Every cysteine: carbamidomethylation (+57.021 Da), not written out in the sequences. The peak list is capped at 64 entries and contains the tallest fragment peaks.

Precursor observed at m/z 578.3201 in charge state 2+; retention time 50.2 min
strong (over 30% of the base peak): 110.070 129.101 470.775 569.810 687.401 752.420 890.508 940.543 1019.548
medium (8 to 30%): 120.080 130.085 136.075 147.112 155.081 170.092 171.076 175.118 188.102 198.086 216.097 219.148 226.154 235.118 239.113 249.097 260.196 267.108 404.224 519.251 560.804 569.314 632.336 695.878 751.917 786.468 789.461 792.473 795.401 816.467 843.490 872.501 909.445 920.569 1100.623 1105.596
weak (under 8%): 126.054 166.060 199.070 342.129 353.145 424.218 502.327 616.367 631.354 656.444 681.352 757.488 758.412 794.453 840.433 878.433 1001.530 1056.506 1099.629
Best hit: QSPGVANELLK (confident)
Chemical formula: C50H86N14O17; Source protein: NBAS subunit of NRZ tethering complex (NBAS, A2RRP1); Position in protein: 945-955; Neutral mass: 1154.626 Da
Explained peaks:
147.11  y1
260.20  y2
502.33  y4
616.37  y5
687.40  y6
786.47  y7
843.49  y8
940.54  y9
470.78  y9^2
216.10  b2
129.10  y1-H2O
130.09  y1-NH3
198.09  b2-H2O
199.07  b2-NH3
353.15  b4-NH3
878.43  b9-H2O
188.10  a2
569.31  precursor-H2O^2
569.81  precursor-NH3^2
Probable co-eluting peptide: VFNYNTLER (2+), giving y1 175.12, y5 632.34, y6 795.40, y7 909.45, y8 1056.51

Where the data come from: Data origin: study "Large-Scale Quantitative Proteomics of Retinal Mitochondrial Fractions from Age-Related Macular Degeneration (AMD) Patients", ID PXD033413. The sample material stems from Homo sapiens. Conditions of this sample: material: retinal pigment epithelium, organelle-enriched fraction; clinical group: no AMD (Minnesota Grading System stage 1). Digestion: trypsin. Acquired on Orbitrap Fusion Lumos.